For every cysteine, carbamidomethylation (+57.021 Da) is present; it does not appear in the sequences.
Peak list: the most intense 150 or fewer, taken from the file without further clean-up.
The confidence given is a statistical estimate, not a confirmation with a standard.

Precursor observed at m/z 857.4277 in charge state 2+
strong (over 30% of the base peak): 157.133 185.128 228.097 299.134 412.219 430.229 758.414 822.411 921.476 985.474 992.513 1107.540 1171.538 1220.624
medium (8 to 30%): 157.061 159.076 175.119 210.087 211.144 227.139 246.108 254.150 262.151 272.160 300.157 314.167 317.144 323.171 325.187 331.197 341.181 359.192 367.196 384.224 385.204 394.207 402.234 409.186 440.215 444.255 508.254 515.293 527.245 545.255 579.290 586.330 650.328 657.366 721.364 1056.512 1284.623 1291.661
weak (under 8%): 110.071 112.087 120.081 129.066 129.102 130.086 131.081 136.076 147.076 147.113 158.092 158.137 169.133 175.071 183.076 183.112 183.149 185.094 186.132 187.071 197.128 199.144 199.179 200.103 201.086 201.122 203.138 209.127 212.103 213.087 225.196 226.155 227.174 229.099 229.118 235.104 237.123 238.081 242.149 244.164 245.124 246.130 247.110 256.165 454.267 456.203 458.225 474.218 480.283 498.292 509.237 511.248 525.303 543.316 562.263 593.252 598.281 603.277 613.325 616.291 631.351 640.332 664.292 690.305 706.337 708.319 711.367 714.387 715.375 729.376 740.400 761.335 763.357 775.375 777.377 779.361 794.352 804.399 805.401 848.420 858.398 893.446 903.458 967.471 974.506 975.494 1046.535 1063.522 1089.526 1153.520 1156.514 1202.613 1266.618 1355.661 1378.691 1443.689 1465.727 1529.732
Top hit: LASSAIDAYTAAAVM(+15.99)SR
Confidence: 0.99
Mass error: +0.3 ppm
Matched intensity: 78%
Precursor neutral mass: 1712.841 Da
Stretches of unproven order: L1-A2
Peak identities:
112.087  immonium R-NH3
131.081  int AS-CO
136.076  immonium Y
147.076  int SS-CO
157.061  int SS-H2O
157.133  a2
158.092  y1-NH3
158.137  a2 iso1
159.076  int AS
175.071  int SS
175.119  y1
185.128  b2
186.132  b2 iso1
187.071  int DA
201.122  int ID-CO
228.097  int ASS-H2O
229.099  int ASS-H2O iso1
229.118  int ID
242.149  int AAV
244.164  a3
245.124  y2-NH3
246.108  int ASS
247.110  int VM(+15.99)
254.150  b3-H2O
262.151  y2
272.160  b3
300.157  int AID
317.144  int ASSA
331.197  a4
341.181  b4-H2O
359.192  b4
402.234  a5
409.186  y3
412.219  b5-H2O
430.229  b5
444.255  y4-CH4SO
508.254  y4
515.293  y5-CH4SO
525.303  b6-H2O
543.316  b6
562.263  y5-NH3
579.290  y5
586.330  y6-CH4SO
640.332  b7-H2O
650.328  y6
657.366  y7-CH4SO
711.367  b8-H2O
721.364  y7
729.376  b8
758.414  y8-CH4SO
804.399  y8-H2O
822.411  y8
848.420  parent-H2O^2+
921.476  y9-CH4SO
967.471  y9-H2O
985.474  y9
992.513  y10-CH4SO
1056.512  y10
1107.540  y11-CH4SO
1153.520  y11-H2O
1171.538  y11
1220.624  y12-CH4SO
1266.618  y12-H2O
1284.623  y12
1291.661  y13-CH4SO
1355.661  y13
1378.691  y14-CH4SO
1465.727  y15-CH4SO
1529.732  y15

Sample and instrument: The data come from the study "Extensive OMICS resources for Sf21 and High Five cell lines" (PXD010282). Species listed for the study: Spodoptera frugiperda and Trichoplusia ni. Conditions of this sample: strain: Sf21; material: cells; extract: tryptic peptides, high pH reversed-phase prefractionated; method: MaxQuant Andromeda peak list, HCD FTMS. Cleaved with trypsin. Fragments with a clear isotope pattern were recalculated as singly charged ions.